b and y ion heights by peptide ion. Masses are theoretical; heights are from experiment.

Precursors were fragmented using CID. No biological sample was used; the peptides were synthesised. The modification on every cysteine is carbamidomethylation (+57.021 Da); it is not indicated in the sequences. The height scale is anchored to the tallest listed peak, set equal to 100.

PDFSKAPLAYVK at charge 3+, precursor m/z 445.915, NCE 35
147.113 4 y1+
213.087 14 b2+
246.181 2 y2+
288.145 3 b5++
323.663 13 b6++
345.713 100 y6++
360.155 8 b3+
372.190 4 b7++
381.231 23 y7++
409.245 5 y3+
428.732 16 b8++
464.250 5 b9++
480.282 19 y4+
488.795 7 y9++
545.782 12 b10++
562.329 55 y10++
575.282 20 b5+
593.366 15 y5+
595.316 4 b11++
619.843 48 y11++
646.320 15 b6+
690.419 38 y6+
761.456 8 y7+
1090.557 1 b10+

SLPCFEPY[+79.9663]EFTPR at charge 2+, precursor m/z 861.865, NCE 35
605.275 2 b5+
734.318 6 b6+
761.807 100 y11++
818.349 3 y12++
831.371 3 b7+
989.413 16 y7+
1118.455 1 y8+
1265.524 2 y9+

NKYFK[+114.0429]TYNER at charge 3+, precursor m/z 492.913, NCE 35
175.119 3 y1+
209.606 8 y3++
243.145 19 b2+
291.138 4 y4++
304.162 8 y2+
341.661 10 y5++
398.211 25 b5++
406.208 17 b3+
418.204 67 y3+
448.735 53 b6++
462.730 64 y6++
530.267 17 b7++
536.265 27 y7++
553.277 59 b4+
581.268 61 y4+
587.288 4 b8++
617.796 36 y8++
651.809 1 b9++
682.315 100 y5+
795.415 5 b5+
896.462 2 b6+
924.453 1 y6+

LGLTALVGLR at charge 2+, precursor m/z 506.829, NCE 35
171.113 5 b2+
175.119 8 y1+
284.197 15 b3+
288.203 16 y2+
345.224 100 y3+
365.235 3 y7++
385.245 23 b4+
421.777 24 y8++
444.293 74 y4+
456.282 34 b5+
557.377 82 y5+
569.366 35 b6+
628.414 74 y6+
668.434 48 b7+
725.456 13 b8+
729.462 85 y7+
838.540 10 b9+
842.546 13 y8+
899.567 15 y9+